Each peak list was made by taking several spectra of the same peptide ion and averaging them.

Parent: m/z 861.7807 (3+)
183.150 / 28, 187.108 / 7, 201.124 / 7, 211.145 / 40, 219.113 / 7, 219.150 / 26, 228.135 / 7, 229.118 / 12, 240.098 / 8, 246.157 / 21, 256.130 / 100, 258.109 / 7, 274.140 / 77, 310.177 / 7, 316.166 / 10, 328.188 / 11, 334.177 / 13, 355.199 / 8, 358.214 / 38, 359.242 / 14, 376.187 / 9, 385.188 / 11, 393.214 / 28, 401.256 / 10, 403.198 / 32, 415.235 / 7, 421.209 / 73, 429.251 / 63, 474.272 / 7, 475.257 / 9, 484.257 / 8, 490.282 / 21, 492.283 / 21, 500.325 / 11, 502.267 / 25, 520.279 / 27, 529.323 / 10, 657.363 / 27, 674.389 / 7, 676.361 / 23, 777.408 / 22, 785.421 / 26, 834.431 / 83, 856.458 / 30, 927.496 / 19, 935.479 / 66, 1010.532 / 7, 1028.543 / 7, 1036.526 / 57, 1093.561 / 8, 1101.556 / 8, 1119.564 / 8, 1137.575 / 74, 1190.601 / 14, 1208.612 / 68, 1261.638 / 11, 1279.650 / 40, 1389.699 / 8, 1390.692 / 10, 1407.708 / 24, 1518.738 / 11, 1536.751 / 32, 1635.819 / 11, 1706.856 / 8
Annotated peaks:
y_2 +AR: 246.157
y_3 +L: 359.242
y_4 +M: 490.282
y_5 +W: 676.361
y_6 +T: 777.408
y_7 +G: 834.431
y_8 +T: 935.479
y_9 +T: 1036.526
y_10 +T: 1137.575
y_11 +A: 1208.612
y_12 +A: 1279.650
y_13 +Q: 1407.708
y_14 +E: 1536.751
y_15 +V: 1635.819
y_16 +A: 1706.856
b_3 +SSV: 274.140
b_4 +F: 421.209
b_5 +V: 520.279
y_10-H2O: 1119.564
y_11-H2O: 1190.601
y_12-H2O: 1261.638
y_13-H2O: 1389.699
y_13-NH3: 1390.692
y_14-H2O: 1518.738
b_3-H2O: 256.130
b_4-H2O: 403.198
b_5-H2O: 502.267
a_4: 393.214
a_5: 492.283
internal PL-CO: 183.150
internal SV: 187.108
internal VE-CO: 201.124
internal PL: 211.145
internal FA: 219.113
internal VE: 229.118
internal EQ-H2O: 240.098
internal EQ: 258.109
internal MLA: 316.166
internal SVF: 334.177
internal PLF: 358.214
internal PLFA: 429.251
internal PLFAVE: 657.363
Assignment: SSVFVPLFAVEQAATTTGTWMLAR [0.99]
PTMs: none
Chemical formula: C118H183N29O34S
Bonds covered: 18 of 23
Protein match: Lipid A biosynthesis lauroyltransferase (lpxL, P0ACV0)
Protein positions: 207-230
Organism: Escherichia coli
Residues whose order the peaks leave open: S1-V3, P6-F8, A23-R24

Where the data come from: The sample is from Escherichia coli. The technique used to fragment the peptides was HCD.